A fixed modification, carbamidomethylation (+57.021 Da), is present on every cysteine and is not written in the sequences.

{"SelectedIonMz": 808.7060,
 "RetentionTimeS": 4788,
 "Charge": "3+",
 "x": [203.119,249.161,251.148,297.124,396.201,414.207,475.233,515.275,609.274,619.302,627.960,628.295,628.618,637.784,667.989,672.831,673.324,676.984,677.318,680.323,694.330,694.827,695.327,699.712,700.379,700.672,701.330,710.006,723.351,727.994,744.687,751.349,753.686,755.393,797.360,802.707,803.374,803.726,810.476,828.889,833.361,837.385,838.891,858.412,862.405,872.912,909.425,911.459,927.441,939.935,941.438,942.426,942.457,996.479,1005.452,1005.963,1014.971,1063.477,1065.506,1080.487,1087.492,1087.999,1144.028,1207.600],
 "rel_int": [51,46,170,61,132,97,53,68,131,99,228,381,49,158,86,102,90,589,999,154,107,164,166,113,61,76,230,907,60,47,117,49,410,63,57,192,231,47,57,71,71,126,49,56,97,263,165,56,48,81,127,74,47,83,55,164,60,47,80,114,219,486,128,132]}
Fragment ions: 297.124 = y2 +MF, 396.201 = y3 +V, 680.323 = y5 +HF, 751.349 = y6 +A, 909.425 = y8 +SA, 1207.600 = y11 +GIQ, 672.831 = y12++ +H, 723.351 = y13++ +T, 862.405 = y15++ +MF, 1005.963 = y18++ +TAD, 1087.492 = y19++ +Y, 1144.028 = y20++ +L, 251.148 = b2 +HL, 414.207 = b3 +Y, 701.330 = b6 +TAD, 1080.487 = b9 +MFT, 609.274 = b10++ +H, 637.784 = b11++ +G, 694.330 = b12++ +I, 837.385 = b15++ +QSA, 872.912 = b16++ +A, 941.438 = b17++ +H, 1014.971 = b18++ +F, 828.889 = b15-NH3++, 802.707 = prec-H2O+++, 694.827 = b12++ M+1, 695.327 = b12++ M+2, 1087.999 = y19++ M+1
Sequences that fit: {"HLYTADMFTHGIQSAAHFVMF": "confident, 99%"}
Molecular formula: C112H158N28O29S2
Error: -9.4 ppm
Bond coverage: 15 of 20
From protein: Thioredoxin domain-containing protein 5 (TXNDC5, Q8NBS9)
Taxon: Homo sapiens
Observed mass: 2423.096 Da
Order taken from the database: T4-D6, M7-F8, S14-A15, M20-F21

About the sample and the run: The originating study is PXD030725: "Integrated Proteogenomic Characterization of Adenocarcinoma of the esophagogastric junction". Sampled organism(s): Homo sapiens. Conditions of this sample: material: esophagogastric junction tissue. The peptides come from proteins digested with trypsin. Acquired on autoflex.